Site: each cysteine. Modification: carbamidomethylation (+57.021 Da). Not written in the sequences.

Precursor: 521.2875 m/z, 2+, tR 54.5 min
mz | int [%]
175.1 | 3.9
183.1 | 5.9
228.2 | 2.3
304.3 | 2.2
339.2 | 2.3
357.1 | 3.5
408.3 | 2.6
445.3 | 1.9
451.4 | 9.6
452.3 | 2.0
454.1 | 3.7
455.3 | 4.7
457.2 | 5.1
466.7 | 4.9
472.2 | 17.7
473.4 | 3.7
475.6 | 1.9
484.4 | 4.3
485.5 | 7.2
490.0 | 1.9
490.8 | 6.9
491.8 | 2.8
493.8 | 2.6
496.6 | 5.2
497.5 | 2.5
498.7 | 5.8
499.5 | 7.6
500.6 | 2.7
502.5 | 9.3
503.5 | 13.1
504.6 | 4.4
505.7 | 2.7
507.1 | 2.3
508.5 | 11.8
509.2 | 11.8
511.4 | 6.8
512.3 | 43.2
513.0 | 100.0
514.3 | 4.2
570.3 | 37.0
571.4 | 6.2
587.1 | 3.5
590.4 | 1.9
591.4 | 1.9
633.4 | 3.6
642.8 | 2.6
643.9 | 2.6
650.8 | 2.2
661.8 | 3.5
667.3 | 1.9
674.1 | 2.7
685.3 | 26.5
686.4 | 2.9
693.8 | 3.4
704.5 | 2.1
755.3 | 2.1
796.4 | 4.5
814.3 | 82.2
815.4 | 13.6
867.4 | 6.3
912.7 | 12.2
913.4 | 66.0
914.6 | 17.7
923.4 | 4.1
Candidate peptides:
- GALDDGPKLR, probability 0.95
PTMs: none
Share of listed intensity explained: 37%
From protein: HAT complex component (NTO1, A6ZWS4)
Precursor neutral mass: 1040.560 Da
Order not shown by the fragments: G1-A2, L3-D4, G6-L9
Peak annotations:
y_8: 913.4
p-H2O^2+: 512.3
y_5: 570.3
y_6: 685.3
b_5: 472.2
y_8 isotope: 914.6
b_9: 867.4
y_5 isotope: 571.4
y_8^2+: 457.2
y_1: 175.1
b_5-H2O: 454.1
b_4: 357.1
y_6 isotope: 686.4
b_4-H2O: 339.2
y_6-H2O: 667.3

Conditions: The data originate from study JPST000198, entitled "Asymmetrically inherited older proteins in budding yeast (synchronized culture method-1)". Source species: Saccharomyces cerevisiae. Digestion: trypsin. Tandem mass spectra were obtained on LTQ Orbitrap. Expect fragment mass errors of up to 0.5 m/z.